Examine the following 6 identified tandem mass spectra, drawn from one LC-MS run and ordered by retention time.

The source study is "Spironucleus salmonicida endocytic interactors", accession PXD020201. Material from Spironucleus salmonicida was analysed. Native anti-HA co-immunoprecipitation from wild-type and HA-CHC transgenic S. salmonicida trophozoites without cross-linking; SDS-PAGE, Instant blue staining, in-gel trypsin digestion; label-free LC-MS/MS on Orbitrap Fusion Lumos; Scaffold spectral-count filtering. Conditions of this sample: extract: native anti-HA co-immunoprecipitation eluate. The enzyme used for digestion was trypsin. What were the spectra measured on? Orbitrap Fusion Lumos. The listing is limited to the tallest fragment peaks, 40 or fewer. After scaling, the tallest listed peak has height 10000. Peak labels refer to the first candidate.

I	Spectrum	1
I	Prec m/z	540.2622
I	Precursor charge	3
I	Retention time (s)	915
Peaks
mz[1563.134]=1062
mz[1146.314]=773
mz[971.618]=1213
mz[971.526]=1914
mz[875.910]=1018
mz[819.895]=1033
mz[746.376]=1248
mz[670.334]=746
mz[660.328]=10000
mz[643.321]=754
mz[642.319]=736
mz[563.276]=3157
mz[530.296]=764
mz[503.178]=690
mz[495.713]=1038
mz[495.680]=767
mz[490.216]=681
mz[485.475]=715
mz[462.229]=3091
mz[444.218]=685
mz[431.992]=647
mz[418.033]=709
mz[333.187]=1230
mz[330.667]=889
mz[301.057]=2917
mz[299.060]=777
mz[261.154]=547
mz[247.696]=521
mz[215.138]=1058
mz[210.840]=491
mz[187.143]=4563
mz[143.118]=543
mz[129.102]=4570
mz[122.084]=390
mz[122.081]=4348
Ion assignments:
333.19 → y3
462.23 → y4
563.28 → y5
660.33 → y6
330.67 → y6 2+
215.14 → b2
444.22 → y4-H2O
642.32 → y6-H2O
187.14 → a2
503.18 → int PEM(ox)E
Sequence: TLKPEM(ox)ENPTEASR
Match probability: 0.90
Residues the ladder does not order: T1-L2, K3-N8, A12-R14

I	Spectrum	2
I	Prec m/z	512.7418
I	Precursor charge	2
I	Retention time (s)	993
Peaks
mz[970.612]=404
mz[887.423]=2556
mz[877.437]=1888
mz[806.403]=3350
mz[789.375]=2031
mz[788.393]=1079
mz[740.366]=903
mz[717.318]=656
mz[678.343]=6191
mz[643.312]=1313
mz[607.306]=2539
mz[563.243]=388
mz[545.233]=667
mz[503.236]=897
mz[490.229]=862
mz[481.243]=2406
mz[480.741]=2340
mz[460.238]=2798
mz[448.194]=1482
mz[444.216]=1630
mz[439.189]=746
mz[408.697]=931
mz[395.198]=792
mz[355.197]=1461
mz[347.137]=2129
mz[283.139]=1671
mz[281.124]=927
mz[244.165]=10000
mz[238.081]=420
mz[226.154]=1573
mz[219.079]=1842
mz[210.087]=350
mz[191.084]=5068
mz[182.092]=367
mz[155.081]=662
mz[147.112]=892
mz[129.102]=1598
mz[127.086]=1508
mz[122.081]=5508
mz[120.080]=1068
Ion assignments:
147.11 → y1
244.17 → y2
460.24 → y4
607.31 → y5
678.34 → y6
806.40 → y7
877.44 → y8
219.08 → b2
347.14 → b3
129.10 → y1-H2O
226.15 → y2-H2O
355.20 → y3-H2O
788.39 → y7-H2O
789.38 → y7-NH3
155.08 → b2-CH4SO
283.14 → b3-CH4SO
717.32 → b7-CH4SO
191.08 → a2
480.74 → precursor-CH4SO 2+
120.08 → imm F
481.24 → precursor-CH4SO 2+ isotope
Sequence: M(ox)AQAFSEPK
Match probability: 0.99
Residues the ladder does not order: S6-E7

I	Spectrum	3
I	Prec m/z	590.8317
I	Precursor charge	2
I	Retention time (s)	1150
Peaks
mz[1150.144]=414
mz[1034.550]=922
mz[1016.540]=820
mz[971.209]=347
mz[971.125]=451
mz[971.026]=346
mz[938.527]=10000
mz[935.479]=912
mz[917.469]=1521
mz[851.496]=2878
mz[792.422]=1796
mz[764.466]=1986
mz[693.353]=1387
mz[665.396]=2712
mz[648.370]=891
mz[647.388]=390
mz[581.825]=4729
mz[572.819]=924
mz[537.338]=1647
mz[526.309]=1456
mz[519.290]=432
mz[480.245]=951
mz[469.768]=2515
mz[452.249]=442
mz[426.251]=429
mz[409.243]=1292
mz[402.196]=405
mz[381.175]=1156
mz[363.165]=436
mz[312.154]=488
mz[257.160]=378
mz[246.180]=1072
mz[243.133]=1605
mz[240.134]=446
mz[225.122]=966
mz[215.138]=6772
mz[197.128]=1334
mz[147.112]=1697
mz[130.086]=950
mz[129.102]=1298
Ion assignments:
147.11 → y1
246.18 → y2
409.24 → y3
537.34 → y4
665.40 → y5
764.47 → y6
851.50 → y7
426.25 → y7 2+
938.53 → y8
469.77 → y8 2+
526.31 → y9 2+
243.13 → b2
935.48 → b8
1034.55 → b9
129.10 → y1-H2O
130.09 → y1-NH3
648.37 → y5-NH3
225.12 → b2-H2O
312.15 → b3-H2O
917.47 → b8-H2O
1016.54 → b9-H2O
215.14 → a2
581.83 → precursor-H2O 2+
257.16 → int QK
402.20 → int SSVQ
519.29 → int VQKY
Sequence: ELSSVQKYVK
Match probability: 0.99
Residues the ladder does not order: none

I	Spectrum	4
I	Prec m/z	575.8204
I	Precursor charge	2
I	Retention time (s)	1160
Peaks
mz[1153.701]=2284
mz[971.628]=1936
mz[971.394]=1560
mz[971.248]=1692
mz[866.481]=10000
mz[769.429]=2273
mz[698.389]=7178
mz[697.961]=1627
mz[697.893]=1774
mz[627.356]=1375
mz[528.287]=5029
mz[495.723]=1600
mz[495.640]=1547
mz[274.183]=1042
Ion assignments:
528.29 → y5
627.36 → y6
698.39 → y7
769.43 → y8
866.48 → y9
Sequence: GLNPAAVGQPAR
Match probability: 0.90
Residues the ladder does not order: G1-N3, G8-R12

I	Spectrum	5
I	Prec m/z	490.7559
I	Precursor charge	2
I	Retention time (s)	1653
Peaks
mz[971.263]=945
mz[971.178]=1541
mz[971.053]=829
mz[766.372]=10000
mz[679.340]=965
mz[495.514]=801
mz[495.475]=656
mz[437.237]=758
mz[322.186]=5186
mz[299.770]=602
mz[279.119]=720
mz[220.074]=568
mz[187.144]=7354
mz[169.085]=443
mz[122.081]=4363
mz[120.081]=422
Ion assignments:
322.19 → y2
679.34 → y5
766.37 → y6
187.14 → a2
120.08 → imm F
Sequence: TLSLEDFR
Match probability: 0.90
Residues the ladder does not order: T1-L2, L4-D6, F7-R8

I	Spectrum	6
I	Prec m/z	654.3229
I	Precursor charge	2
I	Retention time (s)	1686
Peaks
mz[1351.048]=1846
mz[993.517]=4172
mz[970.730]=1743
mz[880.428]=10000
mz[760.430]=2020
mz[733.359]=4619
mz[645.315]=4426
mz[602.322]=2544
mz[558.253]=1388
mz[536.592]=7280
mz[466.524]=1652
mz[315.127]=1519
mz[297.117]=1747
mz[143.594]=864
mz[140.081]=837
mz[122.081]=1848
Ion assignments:
602.32 → y5
733.36 → y6
880.43 → y7
993.52 → y8
315.13 → b3
297.12 → b3-H2O
558.25 → b5-NH3
645.32 → precursor-H2O 2+
Sequence: QGEIFMLENAR
Match probability: 0.90
Residues the ladder does not order: Q1-E3, L7-R11